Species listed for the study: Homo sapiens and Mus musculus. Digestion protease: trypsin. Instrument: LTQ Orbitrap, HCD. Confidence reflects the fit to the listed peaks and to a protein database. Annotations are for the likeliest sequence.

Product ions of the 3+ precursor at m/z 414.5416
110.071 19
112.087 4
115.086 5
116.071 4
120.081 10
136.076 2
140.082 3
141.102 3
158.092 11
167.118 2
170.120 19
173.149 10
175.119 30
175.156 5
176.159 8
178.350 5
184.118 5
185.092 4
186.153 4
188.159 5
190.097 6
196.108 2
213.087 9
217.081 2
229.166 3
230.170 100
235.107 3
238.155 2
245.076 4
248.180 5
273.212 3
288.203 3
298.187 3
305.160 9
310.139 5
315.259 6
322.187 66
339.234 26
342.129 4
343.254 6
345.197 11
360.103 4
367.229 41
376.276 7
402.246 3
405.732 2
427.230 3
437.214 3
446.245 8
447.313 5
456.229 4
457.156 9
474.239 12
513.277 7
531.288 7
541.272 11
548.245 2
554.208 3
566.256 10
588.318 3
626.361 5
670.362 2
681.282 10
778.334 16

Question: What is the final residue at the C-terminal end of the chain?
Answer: The residue is arginine (R).

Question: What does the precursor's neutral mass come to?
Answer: 1240.603 Da, from (m/z − 1.00728) × 3.

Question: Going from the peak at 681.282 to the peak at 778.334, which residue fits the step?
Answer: Observed 97.052, residue mass 97.053, matched to proline (P).

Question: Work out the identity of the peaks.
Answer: 175.119: y1+ +R, 322.187: y2+ +F, 437.214: y3+ +D, 566.256: y4+ +E, 681.282: y5+ +D, 778.334: y6+ +P, 367.229: b1+ +[+229.1629]-H, 184.118: b1++, 158.092: y1-NH3+, 305.160: y2-NH3+, 548.245: y4-H2O+, 339.234: a1+, 185.092: internal PD-CO, 213.087: internal PD, 217.081: internal DE-CO, 245.076: internal DE, 310.139: internal PPD, 342.129: internal PDE, 360.103: internal DED, 457.156: internal PDED, 554.208: internal PPDED, 110.071: immonium H, 112.087: immonium R-NH3, 120.081: immonium F, 230.170: cleaved tag

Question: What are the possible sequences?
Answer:
* [+229.1629]-HPPDEDFR: 99%

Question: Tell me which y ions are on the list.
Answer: y1, y2, y3, y4, y5 and y6.

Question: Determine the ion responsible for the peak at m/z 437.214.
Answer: That peak, m/z 437.214, is y3+: the last 3 residues (DFR), charge 1+.

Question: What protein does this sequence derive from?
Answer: RNA-binding protein 12B (RBM12B, Q8IXT5, Homo sapiens), residues 805 to 812.

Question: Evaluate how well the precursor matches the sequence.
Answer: With a calculated m/z of 414.5419, the error comes to -0.8 ppm.